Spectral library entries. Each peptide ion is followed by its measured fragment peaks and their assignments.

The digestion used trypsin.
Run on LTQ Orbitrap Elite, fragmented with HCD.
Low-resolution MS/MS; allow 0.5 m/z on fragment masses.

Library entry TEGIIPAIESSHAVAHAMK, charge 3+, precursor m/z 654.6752
173.21 10
185.11 4
187.12 9
201.14 7
203.12 20 a2
215.12 6
231.10 15 b2
284.24 5
288.13 15 b3
373.28 11 a4
383.17 4 b4-H2O
401.22 10 b4
411.16 4
431.18 4
483.54 4
486.39 5
531.44 5
537.29 4
550.75 4
564.88 7
567.28 4
569.88 10
575.32 5
576.33 5
582.22 4
584.70 4
586.47 4
625.80 4
627.66 8
634.48 5
640.51 4
641.34 7
643.47 6
645.60 4
648.98 5
652.10 6
661.36 9
663.09 25
664.05 4
670.41 9
674.34 7
675.52 4
710.98 7
716.03 6
719.66 11
725.12 100 y14++
725.99 14
728.68 5
754.70 4
781.73 31 y15++
782.55 6
793.45 4
797.16 4
818.67 11
842.70 4
851.53 5
866.70 29 y17++
867.53 5
893.66 6
915.61 7
1038.53 4 y10
1064.63 4
1448.82 6 y14
1449.83 4 y14 M+1
Confidence: high, 98%